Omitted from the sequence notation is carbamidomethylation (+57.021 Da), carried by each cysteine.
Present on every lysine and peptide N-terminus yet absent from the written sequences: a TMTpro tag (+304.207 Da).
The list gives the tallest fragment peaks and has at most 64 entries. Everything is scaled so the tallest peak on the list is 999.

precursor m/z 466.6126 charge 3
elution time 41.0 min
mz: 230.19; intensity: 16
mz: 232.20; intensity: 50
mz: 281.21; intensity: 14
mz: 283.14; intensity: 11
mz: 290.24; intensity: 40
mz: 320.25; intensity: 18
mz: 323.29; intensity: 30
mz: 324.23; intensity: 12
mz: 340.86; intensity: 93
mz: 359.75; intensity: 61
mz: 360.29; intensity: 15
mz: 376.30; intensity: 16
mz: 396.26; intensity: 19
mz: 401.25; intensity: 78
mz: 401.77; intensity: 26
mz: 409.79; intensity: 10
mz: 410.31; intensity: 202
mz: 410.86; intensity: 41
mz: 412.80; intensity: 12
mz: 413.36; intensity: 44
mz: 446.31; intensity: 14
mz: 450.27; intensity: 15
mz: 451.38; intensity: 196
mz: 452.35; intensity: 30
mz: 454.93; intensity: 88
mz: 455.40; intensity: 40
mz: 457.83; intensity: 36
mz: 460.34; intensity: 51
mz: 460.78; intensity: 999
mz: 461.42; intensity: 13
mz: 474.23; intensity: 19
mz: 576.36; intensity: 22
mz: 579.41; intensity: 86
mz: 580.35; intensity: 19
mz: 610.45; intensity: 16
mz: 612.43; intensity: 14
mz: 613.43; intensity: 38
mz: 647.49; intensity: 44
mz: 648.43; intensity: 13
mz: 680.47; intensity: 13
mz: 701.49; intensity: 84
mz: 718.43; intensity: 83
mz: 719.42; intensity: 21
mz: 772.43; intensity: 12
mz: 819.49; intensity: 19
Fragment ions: prec-H2O^3 = 460.78, b6^2 = 410.31, y1 = 451.38, y3^2 = 340.86, y2 = 579.41, b5 = 718.43, b6-H2O^2 = 401.25, b5^2 = 359.75, b4 = 647.49, y2^2 = 290.24, y1 M+1 = 452.35, b3 = 576.36, b5 M+1 = 719.42, y2 M+1 = 580.35, b6 = 819.49, b4 M+1 = 648.43
Rank 1: EAAAATQK, confident
Modified residues: only the fixed ones | Molecular formula: C48[13C]14H106N12[15N]4O19 | Theoretical neutral mass: 1396.8171 Da | Precursor mass error: -0.8 ppm | Matched intensity: 72% | Protein: Plectin (PLEC, Q15149) | Organism: Homo sapiens

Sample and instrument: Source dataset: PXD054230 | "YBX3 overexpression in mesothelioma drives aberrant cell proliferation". The origin of the sample is Homo sapiens. OOPS (AGPC phase partition) interfaces and inputs solubilised in RapiGest, reduced, alkylated, trypsin digested, TMTpro labelled, high-pH reverse-phase fractionated; nano-LC C18 on Orbitrap Eclipse, DDA with TMT MS2/MS3. Conditions of this sample: material: cultured cells; extract: OOPS interface (RNA-bound proteins); mixed conditions: mesothelioma patient-derived cell lines 7T, 8T, 13T and healthy primary control cells. Proteins were subjected to digestion with trypsin. Peptides were fragmented with CID. Fragment m/z values are accurate only to about 0.5.